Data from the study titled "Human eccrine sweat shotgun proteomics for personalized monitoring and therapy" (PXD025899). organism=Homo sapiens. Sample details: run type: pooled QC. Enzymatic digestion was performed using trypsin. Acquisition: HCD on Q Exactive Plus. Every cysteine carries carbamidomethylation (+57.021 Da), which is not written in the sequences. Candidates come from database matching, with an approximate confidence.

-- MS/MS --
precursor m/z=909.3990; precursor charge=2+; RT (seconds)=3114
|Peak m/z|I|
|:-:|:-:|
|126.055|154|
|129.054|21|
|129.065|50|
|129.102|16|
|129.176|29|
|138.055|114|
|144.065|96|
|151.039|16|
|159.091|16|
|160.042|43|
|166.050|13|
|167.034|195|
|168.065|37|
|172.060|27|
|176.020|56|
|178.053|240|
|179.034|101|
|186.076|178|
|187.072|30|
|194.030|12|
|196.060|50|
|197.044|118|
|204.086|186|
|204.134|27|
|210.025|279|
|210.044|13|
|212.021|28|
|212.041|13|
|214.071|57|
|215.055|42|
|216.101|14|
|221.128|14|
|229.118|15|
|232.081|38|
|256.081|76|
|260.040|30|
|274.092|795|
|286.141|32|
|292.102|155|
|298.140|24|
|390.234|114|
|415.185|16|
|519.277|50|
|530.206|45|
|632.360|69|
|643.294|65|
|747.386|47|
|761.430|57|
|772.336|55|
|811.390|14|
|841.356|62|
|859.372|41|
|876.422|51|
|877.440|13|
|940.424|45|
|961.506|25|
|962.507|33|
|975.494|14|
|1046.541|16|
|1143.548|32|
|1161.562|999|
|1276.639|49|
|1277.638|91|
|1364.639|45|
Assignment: DAVEDLES[Glycan:O-HexNAc1Hex1NeuAc1]VGK, very likely, 90%
PTMs: O-linked sugar of composition HexNAc1Hex1NeuAc1 on S8
Error: -0.1 ppm
Matched intensity: 62%
Backbone bonds with an ion: 9 of 10
Neutral mass: 1816.783 Da
Explained peaks: y(1)-H2O 129.10; ox HexNAc fragment 138.06; ox HexNAc fragment 144.07; ox HexNAc-2H2O 168.07; ox HexNAc-H2O 186.08; b(2) 187.07; ox HexNAc 204.09; y(2) 204.13; internal-VE 229.12; ox NeuAc-H2O 274.09; b(3) 286.14; ox NeuAc 292.10; y(4) 390.23; b(4) 415.19; y(5) 519.28; b(5) 530.21; y(6) 632.36; b(6) 643.29; y(7) 747.39; b(7) 772.34; b(8)-H2O 841.36; b(8) 859.37; y(8) 876.42; b(9)-H2O 940.42; y(9) 975.49; y(10) 1046.54; Y0 1161.56; Y1 1364.64